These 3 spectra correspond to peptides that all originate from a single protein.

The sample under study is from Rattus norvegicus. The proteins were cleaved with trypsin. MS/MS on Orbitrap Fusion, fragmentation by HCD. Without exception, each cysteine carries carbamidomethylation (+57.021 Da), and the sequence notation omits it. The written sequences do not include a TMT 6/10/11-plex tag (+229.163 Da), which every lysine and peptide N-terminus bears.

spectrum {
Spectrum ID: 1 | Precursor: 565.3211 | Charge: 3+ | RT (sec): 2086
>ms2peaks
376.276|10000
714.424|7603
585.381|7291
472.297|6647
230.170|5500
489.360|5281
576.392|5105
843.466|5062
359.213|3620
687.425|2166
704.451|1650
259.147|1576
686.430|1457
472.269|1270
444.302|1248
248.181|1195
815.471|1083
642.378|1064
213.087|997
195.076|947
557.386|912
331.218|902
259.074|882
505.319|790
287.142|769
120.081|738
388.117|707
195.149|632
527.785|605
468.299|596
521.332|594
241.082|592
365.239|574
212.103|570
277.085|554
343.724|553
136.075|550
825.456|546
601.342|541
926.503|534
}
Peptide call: ELLEEM(ox)QSLK
Posterior probability: 99%
Interpreted peaks:
| m/z | ion |
|---|---|
| 376.276 | y1 |
| 489.360 | y2 |
| 576.392 | y3 |
| 704.451 | y4 |
| 359.213 | b1 |
| 472.297 | b2 |
| 585.381 | b3 |
| 714.424 | b4 |
| 843.466 | b5 |
| 687.425 | y4-NH3 |
| 343.724 | y4-H2O 2+ |
| 825.456 | b5-H2O |
| 926.503 | b6-CH4SO |
| 331.218 | a1 |
| 444.302 | a2 |
| 557.386 | a3 |
| 686.430 | a4 |
| 815.471 | a5 |
| 259.074 | EM(ox)-H2O internal |
| 277.085 | EM(ox) internal |
| 230.170 | whole tag |

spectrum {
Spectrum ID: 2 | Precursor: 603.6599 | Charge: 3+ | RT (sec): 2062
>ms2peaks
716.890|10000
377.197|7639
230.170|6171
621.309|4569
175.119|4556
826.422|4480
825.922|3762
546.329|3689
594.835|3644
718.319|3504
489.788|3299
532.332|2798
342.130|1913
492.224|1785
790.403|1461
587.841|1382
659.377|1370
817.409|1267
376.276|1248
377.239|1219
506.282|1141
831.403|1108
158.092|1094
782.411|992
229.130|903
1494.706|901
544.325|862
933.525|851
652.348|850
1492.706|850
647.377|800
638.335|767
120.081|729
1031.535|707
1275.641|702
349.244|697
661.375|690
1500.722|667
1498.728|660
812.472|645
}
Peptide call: FEDKLPEDMAR
Posterior probability: 99%
Interpreted peaks:
| m/z | ion |
|---|---|
| 175.119 | y1 |
| 377.197 | y3 |
| 492.224 | y4 |
| 718.319 | y6 |
| 831.403 | y7 |
| 594.835 | y8 2+ |
| 652.348 | y9 2+ |
| 377.239 | b1 |
| 506.282 | b2 |
| 621.309 | b3 |
| 489.788 | b4 2+ |
| 546.329 | b5 2+ |
| 659.377 | b7 2+ |
| 716.890 | b8 2+ |
| 782.411 | b9 2+ |
| 158.092 | y1-NH3 |
| 229.130 | y2-NH3 |
| 349.244 | a1 |
| 342.130 | PED internal |
| 120.081 | imm(F) |
| 230.170 | whole tag |

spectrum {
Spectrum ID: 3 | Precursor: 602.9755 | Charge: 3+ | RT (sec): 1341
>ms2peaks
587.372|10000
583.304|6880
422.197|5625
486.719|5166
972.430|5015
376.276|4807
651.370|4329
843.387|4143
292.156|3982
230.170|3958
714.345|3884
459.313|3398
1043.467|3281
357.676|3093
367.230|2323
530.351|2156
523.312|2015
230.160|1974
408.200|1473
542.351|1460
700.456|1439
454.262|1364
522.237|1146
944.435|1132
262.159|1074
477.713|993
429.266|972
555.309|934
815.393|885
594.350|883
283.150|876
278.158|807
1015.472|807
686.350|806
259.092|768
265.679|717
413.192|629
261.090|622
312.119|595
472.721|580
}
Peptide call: HSEMEEAIGAM(ox)K
Posterior probability: 99%
Interpreted peaks:
| m/z | ion |
|---|---|
| 376.276 | y1 |
| 523.312 | y2 |
| 262.159 | y2 2+ |
| 594.350 | y3 |
| 651.370 | y4 |
| 367.230 | b1 |
| 454.262 | b2 |
| 583.304 | b3 |
| 292.156 | b3 2+ |
| 714.345 | b4 |
| 357.676 | b4 2+ |
| 843.387 | b5 |
| 422.197 | b5 2+ |
| 972.430 | b6 |
| 486.719 | b6 2+ |
| 1043.467 | b7 |
| 522.237 | b7 2+ |
| 459.313 | y2-CH4SO |
| 230.160 | y2-CH4SO 2+ |
| 530.351 | y3-CH4SO |
| 587.372 | y4-CH4SO |
| 700.456 | y5-CH4SO |
| 283.150 | b3-H2O 2+ |
| 413.192 | b5-H2O 2+ |
| 477.713 | b6-H2O 2+ |
| 555.309 | a3 |
| 686.350 | a4 |
| 815.393 | a5 |
| 944.435 | a6 |
| 1015.472 | a7 |
| 259.092 | EE internal |
| 261.090 | EM internal |
| 230.170 | whole tag |

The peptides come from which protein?
Serine/threonine-protein kinase MRCK beta (Cdc42bpb, Q7TT49).